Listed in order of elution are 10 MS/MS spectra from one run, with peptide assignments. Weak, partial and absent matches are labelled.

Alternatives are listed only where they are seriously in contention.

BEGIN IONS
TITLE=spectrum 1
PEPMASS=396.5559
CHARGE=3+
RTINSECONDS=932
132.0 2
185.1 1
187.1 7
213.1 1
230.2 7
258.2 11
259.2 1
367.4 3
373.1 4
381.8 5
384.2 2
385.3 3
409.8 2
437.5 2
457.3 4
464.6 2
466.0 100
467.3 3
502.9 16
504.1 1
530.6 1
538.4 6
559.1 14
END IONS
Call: AWGGKK[+57.0215]ENLK
P(correct): 30%
Lower-ranked matches: AWGGK[+57.0215]KENLK [30%]; AWGGKKE[+57.0215]NLK [10%]; other [30%]
Identified fragments under the best match: 437.5 -> y7(2+), 466.0 -> y8(2+), 559.1 -> y9(2+), 373.1 -> y9(3+), 258.2 -> b2, 464.6 -> b8(2+)

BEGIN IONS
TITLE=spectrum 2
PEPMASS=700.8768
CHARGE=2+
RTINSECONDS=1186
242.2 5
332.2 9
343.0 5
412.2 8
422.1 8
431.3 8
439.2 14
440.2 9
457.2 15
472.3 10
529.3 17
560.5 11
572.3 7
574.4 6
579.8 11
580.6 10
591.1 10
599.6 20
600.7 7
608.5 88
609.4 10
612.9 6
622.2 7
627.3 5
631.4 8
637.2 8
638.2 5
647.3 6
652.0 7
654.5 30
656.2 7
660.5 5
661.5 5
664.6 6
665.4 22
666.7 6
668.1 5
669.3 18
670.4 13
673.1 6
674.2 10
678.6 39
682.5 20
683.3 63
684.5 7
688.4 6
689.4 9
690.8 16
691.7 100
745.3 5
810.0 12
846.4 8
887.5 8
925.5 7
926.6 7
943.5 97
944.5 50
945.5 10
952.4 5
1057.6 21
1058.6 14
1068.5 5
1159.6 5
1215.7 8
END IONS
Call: ALGTNPTNAEVK[+58.0055]K
P(correct): 30%
Lower-ranked matches: other [70%]
Identified fragments: 944.5 -> y8, 1159.6 -> y10, 608.5 -> y11(2+), 665.4 -> y12(2+), 242.2 -> b3, 343.0 -> b4, 457.2 -> b5, 1068.5 -> b11, 439.2 -> b5-18, 952.4 -> b10-17, 627.3 -> a7, 691.7 -> precursor-18(2+), 945.5 -> y8 isotope

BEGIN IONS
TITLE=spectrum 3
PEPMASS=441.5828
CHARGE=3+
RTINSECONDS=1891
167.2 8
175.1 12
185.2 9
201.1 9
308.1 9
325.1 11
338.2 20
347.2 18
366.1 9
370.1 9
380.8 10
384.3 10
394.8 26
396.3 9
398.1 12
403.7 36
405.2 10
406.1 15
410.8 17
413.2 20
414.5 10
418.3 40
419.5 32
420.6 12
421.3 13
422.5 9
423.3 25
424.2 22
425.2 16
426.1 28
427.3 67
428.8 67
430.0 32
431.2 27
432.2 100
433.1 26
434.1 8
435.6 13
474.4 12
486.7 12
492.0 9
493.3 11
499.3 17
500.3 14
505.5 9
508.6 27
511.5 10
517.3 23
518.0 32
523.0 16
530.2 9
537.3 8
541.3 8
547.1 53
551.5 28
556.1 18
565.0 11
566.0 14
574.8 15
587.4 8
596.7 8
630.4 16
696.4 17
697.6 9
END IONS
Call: H[+57.0215]LHFTLVKDR
P(correct): 70%
Lower-ranked matches: [+57.0215]-HLHFTLVKDR [15%]; other [15%]
Identified fragments under the best match: 175.1 -> y1, 418.3 -> y3, 630.4 -> y5, 366.1 -> y6(2+), 565.0 -> y9(2+), 308.1 -> b2, 347.2 -> b5(2+), 403.7 -> b6(2+), 574.8 -> b9(2+), 167.2 -> a1, 517.3 -> y4 or b8(2+)

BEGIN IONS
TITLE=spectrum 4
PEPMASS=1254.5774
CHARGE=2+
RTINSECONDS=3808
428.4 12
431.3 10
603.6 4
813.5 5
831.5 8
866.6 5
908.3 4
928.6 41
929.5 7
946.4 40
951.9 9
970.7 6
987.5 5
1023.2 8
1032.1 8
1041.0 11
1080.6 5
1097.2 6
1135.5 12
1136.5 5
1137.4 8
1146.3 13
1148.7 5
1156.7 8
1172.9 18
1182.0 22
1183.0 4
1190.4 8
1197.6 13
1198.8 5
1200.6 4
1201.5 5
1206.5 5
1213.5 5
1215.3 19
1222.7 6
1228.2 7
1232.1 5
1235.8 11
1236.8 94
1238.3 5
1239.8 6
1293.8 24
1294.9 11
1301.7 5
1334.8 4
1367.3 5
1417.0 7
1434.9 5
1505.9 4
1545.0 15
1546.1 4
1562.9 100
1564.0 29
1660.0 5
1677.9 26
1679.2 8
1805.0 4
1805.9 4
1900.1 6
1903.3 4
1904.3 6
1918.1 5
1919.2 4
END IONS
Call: EWGYASHN[+0.9840]GPDHWHELYPIAK
P(correct): 99%
Lower-ranked matches: nothing close
Monoisotopic mass: 2507.1295 Da; Mass error: +4.3 ppm; Organism: Mus musculus
Identified fragments: 428.4 -> y4, 970.7 -> y8, 1156.7 -> y9, 1293.8 -> y10, 1505.9 -> y12, 1562.9 -> y13, 1677.9 -> y14, 951.9 -> y16(2+), 1097.2 -> y19(2+), 1190.4 -> y20(2+), 831.5 -> b7, 946.4 -> b8, 1041.0 -> b17(2+), 1146.3 -> b19(2+), 1660.0 -> y14-18, 813.5 -> b7-18, 928.6 -> b8-18, 1197.6 -> b11-18, 1032.1 -> b17-18(2+), 1294.9 -> y10 isotope, 1564.0 -> y13 isotope

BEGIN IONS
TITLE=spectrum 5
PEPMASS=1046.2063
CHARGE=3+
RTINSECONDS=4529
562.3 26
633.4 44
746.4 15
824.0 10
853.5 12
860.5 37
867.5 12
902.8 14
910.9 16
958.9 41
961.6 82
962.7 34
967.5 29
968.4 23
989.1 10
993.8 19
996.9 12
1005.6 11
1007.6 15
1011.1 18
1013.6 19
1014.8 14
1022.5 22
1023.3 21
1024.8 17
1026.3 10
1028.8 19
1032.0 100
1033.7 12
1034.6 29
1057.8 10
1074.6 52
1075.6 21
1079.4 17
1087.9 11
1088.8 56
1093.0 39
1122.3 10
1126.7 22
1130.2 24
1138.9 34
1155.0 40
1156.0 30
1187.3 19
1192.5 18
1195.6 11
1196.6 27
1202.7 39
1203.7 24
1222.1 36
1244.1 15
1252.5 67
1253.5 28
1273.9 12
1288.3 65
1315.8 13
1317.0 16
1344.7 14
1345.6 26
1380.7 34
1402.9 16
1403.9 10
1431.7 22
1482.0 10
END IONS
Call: LDKFAAEHTIFASNTSSLQITNIANATTR isolated at M+1
P(correct): 55%
Lower-ranked matches: LDKFAAEHTIFASNTSSLQ[+0.9840]ITNIANATTR [25%]; LDKFAAEHTIFASN[+0.9840]TSSLQITNIANATTR [10%]
Organism: Mus musculus
Identified fragments under the best match: 562.3 -> y5, 633.4 -> y6, 746.4 -> y7, 860.5 -> y8, 961.6 -> y9, 1074.6 -> y10, 1202.7 -> y11, 1315.8 -> y12, 1402.9 -> y13, 1005.6 -> y19(2+), 1317.0 -> y25(2+), 1013.6 -> b9, 1126.7 -> b10, 1431.7 -> b13, 824.0 -> b15(2+), 867.5 -> b16(2+), 910.9 -> b17(2+), 967.5 -> b18(2+), 1032.0 -> b19(2+), 1138.9 -> b21(2+), 1195.6 -> b22(2+), 1252.5 -> b23(2+), 1380.7 -> b26(2+), 1022.5 -> b19-18(2+), 1344.7 -> b12 or b25(2+), 962.7 -> y9 isotope, 1014.8 -> b9 isotope, 1075.6 -> y10 isotope, 1203.7 -> y11 isotope, 1403.9 -> y13 isotope

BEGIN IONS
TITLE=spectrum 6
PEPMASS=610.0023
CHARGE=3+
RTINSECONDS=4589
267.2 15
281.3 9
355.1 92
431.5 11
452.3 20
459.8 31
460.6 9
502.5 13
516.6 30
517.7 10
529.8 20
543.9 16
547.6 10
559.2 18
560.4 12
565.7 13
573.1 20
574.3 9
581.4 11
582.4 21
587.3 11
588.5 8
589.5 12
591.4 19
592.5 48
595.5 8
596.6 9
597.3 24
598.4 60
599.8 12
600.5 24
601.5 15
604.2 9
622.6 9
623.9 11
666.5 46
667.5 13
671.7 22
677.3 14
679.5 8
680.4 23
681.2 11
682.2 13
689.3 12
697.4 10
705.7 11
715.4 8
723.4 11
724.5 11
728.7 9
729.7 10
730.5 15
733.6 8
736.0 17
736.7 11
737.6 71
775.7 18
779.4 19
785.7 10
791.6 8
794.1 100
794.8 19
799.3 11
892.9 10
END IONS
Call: QLLNC[+57.0215]LH[+57.0215]IITLYNR
P(correct): 75%
Lower-ranked matches: other [25%]
Identified fragments: 452.3 -> y3, 666.5 -> y5, 779.4 -> y6, 543.9 -> y8(2+), 600.5 -> y9(2+), 737.6 -> y11(2+), 794.1 -> y12(2+), 355.1 -> b3, 604.2 -> precursor-18(3+), 667.5 -> y5 isotope

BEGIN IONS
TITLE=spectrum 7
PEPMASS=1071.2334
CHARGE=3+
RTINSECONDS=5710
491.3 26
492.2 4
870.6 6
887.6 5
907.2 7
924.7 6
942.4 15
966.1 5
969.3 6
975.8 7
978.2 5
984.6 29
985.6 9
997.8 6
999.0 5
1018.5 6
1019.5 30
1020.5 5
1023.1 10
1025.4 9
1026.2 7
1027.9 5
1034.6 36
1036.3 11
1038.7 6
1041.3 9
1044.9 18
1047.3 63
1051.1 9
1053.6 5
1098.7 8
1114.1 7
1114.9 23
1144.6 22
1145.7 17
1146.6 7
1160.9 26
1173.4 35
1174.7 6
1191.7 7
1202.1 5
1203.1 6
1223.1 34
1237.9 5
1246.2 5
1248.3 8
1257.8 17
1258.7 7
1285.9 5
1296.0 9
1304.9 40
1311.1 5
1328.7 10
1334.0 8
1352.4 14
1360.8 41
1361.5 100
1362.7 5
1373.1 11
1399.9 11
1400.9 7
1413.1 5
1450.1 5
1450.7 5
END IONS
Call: ASLQELDLSSN[+0.9840]KLGNAGIAALC[+57.0215]PGLLLPSC[+57.0215]K
P(correct): 40%
Lower-ranked matches: ASLQELDLSSNKLGN[+0.9840]AGIAALC[+57.0215]PGLLLPSC[+57.0215]K [35%]; other [25%]
Identified fragments under the best match: 491.3 -> y4, 887.6 -> y8, 984.6 -> y9, 1144.6 -> y10, 1257.8 -> y11, 1328.7 -> y12, 1399.9 -> y13, 1285.9 -> y25(2+), 942.4 -> b19(2+), 978.2 -> b20(2+), 1034.6 -> b21(2+), 1114.9 -> b22(2+), 1191.7 -> b24(2+), 1248.3 -> b25(2+), 1304.9 -> b26(2+), 1361.5 -> b27(2+), 1296.0 -> b26-18(2+), 1352.4 -> b27-18(2+), 492.2 -> y4 isotope, 985.6 -> y9 isotope, 1145.7 -> y10 isotope, 1258.7 -> y11 isotope

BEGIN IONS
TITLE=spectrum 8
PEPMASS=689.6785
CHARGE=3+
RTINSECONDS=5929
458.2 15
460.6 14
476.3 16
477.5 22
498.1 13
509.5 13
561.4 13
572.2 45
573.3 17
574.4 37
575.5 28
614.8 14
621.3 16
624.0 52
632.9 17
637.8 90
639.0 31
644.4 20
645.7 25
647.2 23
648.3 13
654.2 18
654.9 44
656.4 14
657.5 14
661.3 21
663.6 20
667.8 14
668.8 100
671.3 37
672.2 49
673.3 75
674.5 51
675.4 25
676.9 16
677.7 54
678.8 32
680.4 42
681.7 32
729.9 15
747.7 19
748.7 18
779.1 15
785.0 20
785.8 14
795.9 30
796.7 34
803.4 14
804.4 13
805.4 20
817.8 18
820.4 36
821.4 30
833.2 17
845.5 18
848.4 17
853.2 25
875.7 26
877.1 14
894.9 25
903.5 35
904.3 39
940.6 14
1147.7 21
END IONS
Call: unassigned

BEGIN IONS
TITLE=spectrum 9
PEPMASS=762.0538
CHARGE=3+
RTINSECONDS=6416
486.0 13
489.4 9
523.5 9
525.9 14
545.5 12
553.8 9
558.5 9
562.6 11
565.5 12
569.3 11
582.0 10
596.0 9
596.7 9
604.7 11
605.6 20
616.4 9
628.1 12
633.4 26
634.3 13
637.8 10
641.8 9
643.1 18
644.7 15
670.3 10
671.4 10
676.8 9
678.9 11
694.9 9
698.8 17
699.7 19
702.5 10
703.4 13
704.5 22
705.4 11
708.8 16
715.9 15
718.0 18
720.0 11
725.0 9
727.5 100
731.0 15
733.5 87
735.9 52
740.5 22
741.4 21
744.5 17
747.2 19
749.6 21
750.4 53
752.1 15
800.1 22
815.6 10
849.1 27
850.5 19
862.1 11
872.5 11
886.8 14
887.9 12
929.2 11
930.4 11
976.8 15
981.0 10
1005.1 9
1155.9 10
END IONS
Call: [+57.0215]-IKVGDPAEDFGTFFSAVIDAK
P(correct): 20%
Lower-ranked matches: IK[+57.0215]VGDPAEDFGTFFSAVIDAK [5%]; IKVGDPAE[+57.0215]DFGTFFSAVIDAK [5%]; other [70%]
Identified fragments under the best match: 545.5 -> y5, 616.4 -> y6, 703.4 -> y7, 850.5 -> y8, 565.5 -> b10(2+), 718.0 -> b13(2+), 976.8 -> b18(2+)

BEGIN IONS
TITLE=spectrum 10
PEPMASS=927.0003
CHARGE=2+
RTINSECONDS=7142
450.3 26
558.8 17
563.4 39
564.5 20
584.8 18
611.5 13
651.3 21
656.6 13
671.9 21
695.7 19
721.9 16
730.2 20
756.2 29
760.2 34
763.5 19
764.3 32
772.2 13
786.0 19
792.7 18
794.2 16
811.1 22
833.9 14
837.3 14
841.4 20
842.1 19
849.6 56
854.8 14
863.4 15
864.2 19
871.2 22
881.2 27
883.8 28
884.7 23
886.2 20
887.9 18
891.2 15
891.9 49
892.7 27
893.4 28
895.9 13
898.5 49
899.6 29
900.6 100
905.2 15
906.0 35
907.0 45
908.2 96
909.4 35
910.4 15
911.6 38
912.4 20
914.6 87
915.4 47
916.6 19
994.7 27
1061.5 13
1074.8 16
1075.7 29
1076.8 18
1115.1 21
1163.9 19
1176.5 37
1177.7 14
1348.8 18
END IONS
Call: unknown

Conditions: Source species: Mus musculus. Cleavage enzyme: trypsin. MS/MS on LTQ Orbitrap Elite, fragmentation by CID. Fragments were measured at unit resolution, so match them within 0.5 m/z.